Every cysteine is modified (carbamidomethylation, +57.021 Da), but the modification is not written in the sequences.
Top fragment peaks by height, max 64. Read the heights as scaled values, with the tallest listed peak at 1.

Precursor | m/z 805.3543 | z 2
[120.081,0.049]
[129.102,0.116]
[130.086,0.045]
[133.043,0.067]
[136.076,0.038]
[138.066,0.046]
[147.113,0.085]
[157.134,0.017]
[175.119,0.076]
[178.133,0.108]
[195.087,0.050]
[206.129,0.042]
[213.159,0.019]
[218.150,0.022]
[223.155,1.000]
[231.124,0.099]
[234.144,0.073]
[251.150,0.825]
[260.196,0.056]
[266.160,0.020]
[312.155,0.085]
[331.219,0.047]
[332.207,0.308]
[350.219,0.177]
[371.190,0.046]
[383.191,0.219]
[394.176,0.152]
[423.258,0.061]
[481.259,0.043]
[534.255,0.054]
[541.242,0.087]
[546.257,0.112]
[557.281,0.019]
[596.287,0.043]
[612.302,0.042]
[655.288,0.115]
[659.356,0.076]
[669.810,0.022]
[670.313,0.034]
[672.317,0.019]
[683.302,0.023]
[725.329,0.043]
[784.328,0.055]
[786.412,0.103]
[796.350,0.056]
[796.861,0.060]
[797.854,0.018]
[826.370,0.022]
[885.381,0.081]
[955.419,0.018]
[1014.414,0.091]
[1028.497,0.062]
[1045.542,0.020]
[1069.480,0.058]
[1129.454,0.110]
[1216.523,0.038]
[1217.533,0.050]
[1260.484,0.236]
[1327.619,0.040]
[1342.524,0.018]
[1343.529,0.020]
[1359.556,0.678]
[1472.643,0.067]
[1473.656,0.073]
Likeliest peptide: HIVMDETENFCSK
Match confidence: very strong
PTMs: only the fixed ones
Chemical formula: C67H104N18O24S2
Precursor error: +1.7 ppm
Explained intensity: 73%
Bonds covered: 12 of 12
From protein: Protein SLFN14 (SLFN14, P0C7P3)
Taxon: Homo sapiens
Order taken from the database: none
Fragment assignments:
147.11 y1 +K
234.14 y2 +S
394.18 y3 +C
541.24 y4 +F
655.29 y5 +N
784.33 y6 +E
885.38 y7 +T
1014.41 y8 +E
1129.45 y9 +D
1260.48 y10 +M
1359.56 y11 +V
1472.64 y12 +I
251.15 b2 +HI
350.22 b3 +V
481.26 b4 +M
596.29 b5 +D
725.33 b6 +E
826.37 b7 +T
955.42 b8 +E
1216.52 b10 +NF
129.10 y1-18
130.09 y1-17
1342.52 y11-17
332.21 b3-18
223.16 a2
796.35 precursor-18^2
213.16 int(IV)
120.08 immonium F
133.04 immonium C(cam)
1217.53 b10 M+1
1343.53 y11-17 M+1
1473.66 y12 M+1

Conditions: The sample material stems from Homo sapiens. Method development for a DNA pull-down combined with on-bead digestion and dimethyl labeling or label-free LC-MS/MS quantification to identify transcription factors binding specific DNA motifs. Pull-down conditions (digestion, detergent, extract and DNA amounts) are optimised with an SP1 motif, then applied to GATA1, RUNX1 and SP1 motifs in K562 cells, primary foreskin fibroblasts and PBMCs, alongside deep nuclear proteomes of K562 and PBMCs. Experimental condition: material: peripheral blood mononuclear cell nuclear extract; treatment: none (nuclear proteome); extract: nuclear extract, FASP digest; method: label-free, SAX fractionation; fraction: SAX pH 8. Enzyme used for proteolysis: trypsin. Fragmentation: HCD.